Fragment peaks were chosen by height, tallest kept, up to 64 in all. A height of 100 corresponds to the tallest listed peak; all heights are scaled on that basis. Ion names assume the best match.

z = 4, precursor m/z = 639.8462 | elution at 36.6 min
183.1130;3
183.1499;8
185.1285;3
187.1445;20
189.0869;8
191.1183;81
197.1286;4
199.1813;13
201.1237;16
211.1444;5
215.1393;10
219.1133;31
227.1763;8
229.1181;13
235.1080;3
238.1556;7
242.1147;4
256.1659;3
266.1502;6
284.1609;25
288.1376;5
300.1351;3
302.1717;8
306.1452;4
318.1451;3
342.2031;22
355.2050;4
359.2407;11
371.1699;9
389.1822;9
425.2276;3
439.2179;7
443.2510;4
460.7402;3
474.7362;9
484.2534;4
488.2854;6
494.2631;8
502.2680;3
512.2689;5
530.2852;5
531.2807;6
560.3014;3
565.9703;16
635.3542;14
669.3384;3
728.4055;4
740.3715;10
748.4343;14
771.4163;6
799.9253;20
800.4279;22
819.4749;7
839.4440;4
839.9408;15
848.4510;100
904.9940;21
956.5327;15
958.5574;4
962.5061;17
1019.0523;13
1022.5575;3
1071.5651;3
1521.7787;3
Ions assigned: internal SL-H2O at 183.1130; internal IP-CO at 183.1499; internal AL at 185.1285; internal TI-CO at 187.1445; internal ST at 189.0869; a2 at 191.1183; internal TI-H2O at 197.1286; internal IL-CO at 199.1813; internal SL at 201.1237; internal IP at 211.1444; internal TI at 215.1393; b2 at 219.1133; internal IL at 227.1763; internal LD at 229.1181; internal FS at 235.1080; internal PGS at 242.1147; internal STI-H2O at 284.1609; b3-H2O at 288.1376; internal STI at 302.1717; b3 at 306.1452; internal ILD at 342.2031; y3 at 359.2407; b4-H2O at 389.1822; internal TILD at 443.2510; y4 at 488.2854; b5-H2O at 502.2680; y15+++ at 565.9703; y5 at 635.3542; y6 at 748.4343; y13++ at 771.4163; y14++ at 799.9253; y14++ iso1 at 800.4279; y7 at 819.4749; y15-H2O++ at 839.4440; y15-NH3++ at 839.9408; y15++ at 848.4510; y16++ at 904.9940; y8 at 956.5327; y17++ at 962.5061; y18++ at 1019.0523; y9 at 1071.5651
Best candidate: AFSTILDIPGSLNRDHALFELAR [0.99]
PTMs: none | Molecular formula: C115H182N32O34 | Theoretical neutral mass: 2555.3496 Da | Error: +2.4 ppm | Explained intensity: 84% | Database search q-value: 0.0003 | Organism: Nitrospira moscoviensis

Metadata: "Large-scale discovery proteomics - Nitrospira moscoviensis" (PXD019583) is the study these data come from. Source organism: Nitrospira moscoviensis. Sample details: strain: M-1; genome: NZ_CP011801.1; material: cells; medium: NOB mineral salts medium with nitrite; setting: membrane bioreactor, steady state; extract: membrane protein fraction (DDM solubilised). Peptides were generated by digestion with trypsin. Recorded on Q Exactive.